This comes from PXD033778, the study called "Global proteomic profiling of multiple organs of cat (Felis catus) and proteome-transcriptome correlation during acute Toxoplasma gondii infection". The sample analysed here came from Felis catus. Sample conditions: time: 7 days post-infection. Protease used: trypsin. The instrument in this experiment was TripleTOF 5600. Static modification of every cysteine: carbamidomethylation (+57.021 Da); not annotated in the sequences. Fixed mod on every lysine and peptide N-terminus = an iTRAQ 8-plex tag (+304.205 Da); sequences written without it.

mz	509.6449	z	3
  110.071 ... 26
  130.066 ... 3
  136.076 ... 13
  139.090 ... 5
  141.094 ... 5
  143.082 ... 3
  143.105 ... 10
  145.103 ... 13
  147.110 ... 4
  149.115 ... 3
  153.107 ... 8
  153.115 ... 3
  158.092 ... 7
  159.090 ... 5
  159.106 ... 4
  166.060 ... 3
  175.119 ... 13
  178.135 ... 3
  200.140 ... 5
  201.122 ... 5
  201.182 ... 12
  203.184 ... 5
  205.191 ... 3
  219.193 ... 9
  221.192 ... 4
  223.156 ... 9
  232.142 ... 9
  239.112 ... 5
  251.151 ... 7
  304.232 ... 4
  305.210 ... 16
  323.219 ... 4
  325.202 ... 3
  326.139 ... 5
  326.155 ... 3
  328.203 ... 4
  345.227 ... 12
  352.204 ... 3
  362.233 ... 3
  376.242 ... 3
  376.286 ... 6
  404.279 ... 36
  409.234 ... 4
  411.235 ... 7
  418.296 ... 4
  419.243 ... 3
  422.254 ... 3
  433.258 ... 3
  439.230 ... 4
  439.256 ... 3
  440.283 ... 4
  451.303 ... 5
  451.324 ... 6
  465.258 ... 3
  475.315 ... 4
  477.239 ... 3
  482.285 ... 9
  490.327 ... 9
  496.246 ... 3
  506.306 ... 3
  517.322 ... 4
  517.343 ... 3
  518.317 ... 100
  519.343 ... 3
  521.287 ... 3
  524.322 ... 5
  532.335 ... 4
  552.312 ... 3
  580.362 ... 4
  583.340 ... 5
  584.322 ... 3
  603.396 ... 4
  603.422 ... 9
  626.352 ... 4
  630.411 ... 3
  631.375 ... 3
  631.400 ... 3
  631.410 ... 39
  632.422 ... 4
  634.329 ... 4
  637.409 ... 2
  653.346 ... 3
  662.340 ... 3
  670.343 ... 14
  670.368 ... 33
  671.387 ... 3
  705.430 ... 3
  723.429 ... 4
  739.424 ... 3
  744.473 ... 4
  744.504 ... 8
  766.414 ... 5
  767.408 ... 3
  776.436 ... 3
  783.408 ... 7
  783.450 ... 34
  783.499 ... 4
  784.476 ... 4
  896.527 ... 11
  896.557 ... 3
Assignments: 110.071 (imm H); 158.092 (y1-NH3); 175.119 (y1); 201.122 (int LS); 223.156 (int HL-CO); 232.142 (y2); 251.151 (int HL); 328.203 (y3-NH3); 345.227 (y3); 376.286 (a1); 404.279 (b1); 439.230 (int LSTH); 465.258 (y4-NH3); 482.285 (y4); 490.327 (a2); 518.317 (b2); 583.340 (y5); 603.422 (a3); 631.410 (b3); 653.346 (y6-NH3); 670.368 (y6); 744.504 (b4); 766.414 (y7-NH3); 783.450 (y7); 896.527 (y8)
Ranked matches:
1) VNLLLSTHLGR	firm
Backbone bonds with an ion: 10 of 10 | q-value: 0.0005 | Organism: Felis catus | Observed mass: 1525.913 Da | Order not fixed by the main ion series: none